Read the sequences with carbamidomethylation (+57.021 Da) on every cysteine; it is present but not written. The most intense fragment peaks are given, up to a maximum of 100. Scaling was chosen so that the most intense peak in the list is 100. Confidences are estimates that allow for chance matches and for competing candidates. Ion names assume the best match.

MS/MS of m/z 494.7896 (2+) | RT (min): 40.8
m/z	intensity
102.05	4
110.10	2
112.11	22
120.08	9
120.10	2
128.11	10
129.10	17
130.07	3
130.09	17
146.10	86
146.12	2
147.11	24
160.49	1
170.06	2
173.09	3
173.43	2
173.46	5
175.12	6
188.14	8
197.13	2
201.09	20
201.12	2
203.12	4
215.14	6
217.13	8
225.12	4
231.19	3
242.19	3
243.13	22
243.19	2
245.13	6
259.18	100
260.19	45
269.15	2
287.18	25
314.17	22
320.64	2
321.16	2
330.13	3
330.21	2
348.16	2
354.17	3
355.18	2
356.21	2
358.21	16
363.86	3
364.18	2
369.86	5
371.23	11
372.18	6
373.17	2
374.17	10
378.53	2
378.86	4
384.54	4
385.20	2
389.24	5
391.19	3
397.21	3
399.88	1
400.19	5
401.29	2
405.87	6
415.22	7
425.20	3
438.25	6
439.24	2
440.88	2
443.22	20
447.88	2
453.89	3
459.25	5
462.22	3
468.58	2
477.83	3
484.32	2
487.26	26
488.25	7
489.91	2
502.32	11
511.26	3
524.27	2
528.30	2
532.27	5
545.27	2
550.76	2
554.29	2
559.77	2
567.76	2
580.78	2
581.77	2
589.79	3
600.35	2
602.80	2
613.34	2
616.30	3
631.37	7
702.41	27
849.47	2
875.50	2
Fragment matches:
m/z 147.11: y1
m/z 260.19: y2
m/z 389.24: y3
m/z 502.32: y4
m/z 631.37: y5
m/z 702.41: y6
m/z 849.47: y7
m/z 287.18: b2
m/z 358.21: b3
m/z 487.26: b4
m/z 600.35: b5
m/z 129.10: y1-18
m/z 130.09: y1-17
m/z 242.19: y2-18
m/z 371.23: y3-18
m/z 484.32: y4-18
m/z 613.34: y5-18
m/z 112.11: a1
m/z 259.18: a2
m/z 330.21: a3
m/z 173.09: internal AE-28
m/z 201.09: internal AE
m/z 215.14: internal EL-28
m/z 225.12: internal EL-18
m/z 243.13: internal EL
m/z 314.17: internal AEL
m/z 348.16: internal FAE
m/z 443.22: internal AELE
m/z 102.05: imm. E
m/z 120.08: imm. F
Match: (+26)-LFAELEIK
Probability correct: 0.90
Could also be: nothing close
Modifications: an acetaldehyde adduct on the N-terminus
Theoretical neutral mass: 987.5641 Da
Cleavages seen: 7 of 7
Protein's organism: Mus musculus
Measured neutral mass: 987.565 Da
Order not fixed by the main ion series: none

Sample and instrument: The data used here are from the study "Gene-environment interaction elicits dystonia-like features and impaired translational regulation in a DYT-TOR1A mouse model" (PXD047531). The sample under study is from Mus musculus. The study tests whether a peripheral nerve crush injury triggers dystonia-like movement in mice carrying the DYT-TOR1A knock-in mutation, compared with wild-type mice. Cortex, striatum and cerebellum from injured and naive animals were profiled by proteomics as part of a multi-omic analysis. The sample: material: cerebral cortex; treatment: naive (no nerve injury); fraction: 5. Digested with trypsin. Fragmentation by HCD; spectra measured on Orbitrap Fusion.